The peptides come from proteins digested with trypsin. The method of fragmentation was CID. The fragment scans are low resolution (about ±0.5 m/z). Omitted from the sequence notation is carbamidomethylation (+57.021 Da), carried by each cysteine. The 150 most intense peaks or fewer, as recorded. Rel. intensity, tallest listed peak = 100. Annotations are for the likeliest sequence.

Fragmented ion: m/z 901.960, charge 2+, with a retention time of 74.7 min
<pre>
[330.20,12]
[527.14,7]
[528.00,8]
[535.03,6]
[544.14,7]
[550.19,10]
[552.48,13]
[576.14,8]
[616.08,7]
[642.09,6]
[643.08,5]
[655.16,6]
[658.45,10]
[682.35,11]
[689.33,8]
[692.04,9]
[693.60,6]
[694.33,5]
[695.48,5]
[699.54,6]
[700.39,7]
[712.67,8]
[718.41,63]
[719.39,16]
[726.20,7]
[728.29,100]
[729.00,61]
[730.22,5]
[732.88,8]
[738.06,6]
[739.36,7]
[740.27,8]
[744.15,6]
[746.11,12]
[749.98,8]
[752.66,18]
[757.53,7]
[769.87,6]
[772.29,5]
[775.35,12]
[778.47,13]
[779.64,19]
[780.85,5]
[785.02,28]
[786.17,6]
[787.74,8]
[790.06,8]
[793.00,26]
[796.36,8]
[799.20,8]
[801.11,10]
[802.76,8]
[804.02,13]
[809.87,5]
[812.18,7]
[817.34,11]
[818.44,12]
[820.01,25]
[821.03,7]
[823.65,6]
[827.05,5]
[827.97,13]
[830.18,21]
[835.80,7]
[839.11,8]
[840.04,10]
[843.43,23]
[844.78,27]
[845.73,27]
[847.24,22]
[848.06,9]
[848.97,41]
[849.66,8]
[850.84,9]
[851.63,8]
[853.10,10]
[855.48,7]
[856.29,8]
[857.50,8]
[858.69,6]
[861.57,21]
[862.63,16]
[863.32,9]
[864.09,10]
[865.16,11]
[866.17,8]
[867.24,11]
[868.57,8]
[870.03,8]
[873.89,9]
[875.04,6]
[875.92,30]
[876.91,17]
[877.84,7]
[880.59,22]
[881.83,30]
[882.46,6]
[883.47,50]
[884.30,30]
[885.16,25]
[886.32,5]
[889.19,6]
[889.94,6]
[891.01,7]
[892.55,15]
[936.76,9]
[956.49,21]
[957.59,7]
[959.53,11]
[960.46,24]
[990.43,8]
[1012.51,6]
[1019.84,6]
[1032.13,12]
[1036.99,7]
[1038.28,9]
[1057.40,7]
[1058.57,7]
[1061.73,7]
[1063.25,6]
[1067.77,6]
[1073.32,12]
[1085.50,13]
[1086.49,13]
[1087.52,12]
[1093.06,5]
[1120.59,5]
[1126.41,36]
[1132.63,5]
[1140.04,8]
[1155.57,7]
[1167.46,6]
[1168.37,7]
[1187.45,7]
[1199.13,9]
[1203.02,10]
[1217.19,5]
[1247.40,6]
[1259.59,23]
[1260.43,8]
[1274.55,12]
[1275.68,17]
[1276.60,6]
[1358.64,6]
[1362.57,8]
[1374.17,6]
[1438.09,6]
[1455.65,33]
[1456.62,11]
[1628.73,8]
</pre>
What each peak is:
y_6	718.41
y_7 +E	847.24
y_8 +L	960.46
y_11 +GEL	1259.59
y_12 +V	1358.64
y_13 +P	1455.65
y_13^2+	728.29
y_14^2+ +L	785.02
b_8	843.43
b_9 +L	956.49
b_10 +E	1085.50
b_15	1628.73
y_6-H2O	700.39
b_3-H2O	330.20
y_6 isotope	719.39
y_7 isotope	848.06
b_9 isotope	957.59
y_11 isotope	1260.43
y_13 isotope	1456.62
Peptide: AYLPVGELLEGEEIDR
Estimated probability: 0.99
Mods: none
Formula: C80H127N19O28
Monoisotopic mass: 1801.9098 Da
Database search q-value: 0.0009
Order not shown by the fragments: A1-Y2, G6-L8, G11-D15